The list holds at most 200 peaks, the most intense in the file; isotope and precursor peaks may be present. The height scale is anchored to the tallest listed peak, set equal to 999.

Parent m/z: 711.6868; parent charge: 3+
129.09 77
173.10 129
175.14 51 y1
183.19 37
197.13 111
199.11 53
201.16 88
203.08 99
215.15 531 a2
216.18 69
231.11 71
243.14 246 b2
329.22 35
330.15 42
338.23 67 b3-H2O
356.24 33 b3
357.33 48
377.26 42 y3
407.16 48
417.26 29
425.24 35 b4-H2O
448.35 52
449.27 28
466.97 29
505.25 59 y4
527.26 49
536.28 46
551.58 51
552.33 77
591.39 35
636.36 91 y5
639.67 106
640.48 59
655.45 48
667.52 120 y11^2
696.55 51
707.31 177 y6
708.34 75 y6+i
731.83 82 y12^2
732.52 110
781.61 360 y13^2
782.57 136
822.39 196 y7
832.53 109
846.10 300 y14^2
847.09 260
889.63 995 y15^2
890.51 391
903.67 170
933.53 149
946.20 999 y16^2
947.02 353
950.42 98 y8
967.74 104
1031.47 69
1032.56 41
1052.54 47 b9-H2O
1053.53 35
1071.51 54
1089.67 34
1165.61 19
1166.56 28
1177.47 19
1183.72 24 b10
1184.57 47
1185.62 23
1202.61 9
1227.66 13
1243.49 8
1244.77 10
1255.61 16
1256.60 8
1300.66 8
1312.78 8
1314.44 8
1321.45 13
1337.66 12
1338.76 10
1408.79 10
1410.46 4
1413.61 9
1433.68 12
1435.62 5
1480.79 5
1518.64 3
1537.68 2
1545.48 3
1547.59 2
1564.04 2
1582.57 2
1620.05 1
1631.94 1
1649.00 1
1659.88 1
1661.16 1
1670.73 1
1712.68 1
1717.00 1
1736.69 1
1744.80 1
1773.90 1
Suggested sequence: EILSEVERNLQDAMQVCR, 99%
Mods: none; Mass error: +1.5 ppm; Cleavages seen: 13 of 17; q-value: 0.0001; From protein: T-complex protein 1 subunit gamma (Cct3, P80318); Order taken from the database: E1-I2, R8-L10, V16-C17

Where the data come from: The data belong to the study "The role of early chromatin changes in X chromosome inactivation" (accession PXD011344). Sample source (organism): Mus musculus. Sample details: strain: TX1072 female embryonic stem cell line or derived clone; material: embryonic stem cell nuclear extract; extract: anti-FLAG immunoprecipitation, on-bead digest. The protease used was trypsin. MS2 spectra: HCD, acquired on Orbitrap Fusion. The fragment scans are low resolution (about ±0.5 m/z).